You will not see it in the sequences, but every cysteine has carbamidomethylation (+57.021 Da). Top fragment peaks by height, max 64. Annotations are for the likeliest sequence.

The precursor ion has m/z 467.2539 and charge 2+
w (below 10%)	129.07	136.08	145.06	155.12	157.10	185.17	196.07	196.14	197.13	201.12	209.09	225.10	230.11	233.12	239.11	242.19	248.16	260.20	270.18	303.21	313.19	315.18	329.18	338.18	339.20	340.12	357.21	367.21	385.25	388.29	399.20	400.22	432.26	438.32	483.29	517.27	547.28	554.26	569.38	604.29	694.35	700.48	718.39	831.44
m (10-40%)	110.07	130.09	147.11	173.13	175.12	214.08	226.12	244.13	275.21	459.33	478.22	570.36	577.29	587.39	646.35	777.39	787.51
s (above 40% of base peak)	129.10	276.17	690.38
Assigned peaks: y1+ (175.12), b2-H2O+ (226.12), b2+ (244.13), y2+ (276.17), b3-H2O+ (339.20), b3+ (357.21), y4+ (478.22), y5+ (577.29), y6+ (690.38)
Call: DKLVSDTR
Confidence: 0.99
Mods: none
Theoretical neutral mass: 932.4927 Da
Error: +0.6 ppm
Matched intensity: 33%
Bond coverage: 5 of 7
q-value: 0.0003
Protein: Microtubule-associated protein futsch isoform X1 (LOC409051, A0A7M7L2Y3)
Protein positions: 4410-4417
Protein's organism: Apis mellifera
Order taken from the database: D1-K2, S5-D6

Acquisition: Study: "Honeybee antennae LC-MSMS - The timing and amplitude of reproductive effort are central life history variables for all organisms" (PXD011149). Organism: Apis mellifera. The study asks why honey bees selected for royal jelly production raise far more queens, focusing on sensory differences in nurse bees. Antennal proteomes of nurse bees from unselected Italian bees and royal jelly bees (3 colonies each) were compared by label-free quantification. Enzymatic digestion was performed using trypsin. Acquisition was done on Q Exactive.